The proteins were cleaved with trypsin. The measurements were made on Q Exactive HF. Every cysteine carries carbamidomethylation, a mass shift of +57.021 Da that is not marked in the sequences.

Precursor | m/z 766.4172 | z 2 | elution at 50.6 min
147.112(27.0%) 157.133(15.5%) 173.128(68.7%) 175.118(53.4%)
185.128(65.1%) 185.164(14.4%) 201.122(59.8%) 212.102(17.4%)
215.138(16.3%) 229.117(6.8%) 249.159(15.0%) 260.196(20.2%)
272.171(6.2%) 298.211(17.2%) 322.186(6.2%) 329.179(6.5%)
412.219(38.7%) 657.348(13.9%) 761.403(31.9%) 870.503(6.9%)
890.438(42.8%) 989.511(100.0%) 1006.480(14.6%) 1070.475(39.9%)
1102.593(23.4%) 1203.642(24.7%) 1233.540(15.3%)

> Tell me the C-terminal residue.
K, lysine.

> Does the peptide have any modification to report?
Yes, this peptide has deamidation on N12.

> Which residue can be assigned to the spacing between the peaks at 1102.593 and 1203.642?
They sit 101.049 apart, and that matches threonine (T) (residue mass 101.048).

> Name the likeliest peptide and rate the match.
TVQTIVEADSLN[+0.9840]IK - highly likely, 95%

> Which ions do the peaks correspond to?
{"147.112": "y1", "260.196": "y2", "761.403": "y7", "890.438": "y8", "989.511": "y9", "1102.593": "y10", "1203.642": "y11", "201.122": "b2", "329.179": "b3", "657.348": "y12-H2O^2+", "412.219": "b4-H2O", "173.128": "a2", "215.138": "internal-TI", "229.117": "internal-VE"}

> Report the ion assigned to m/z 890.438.
Peak m/z 890.438 -> y8: the last 8 residues (EADSLNIK), charge 1+.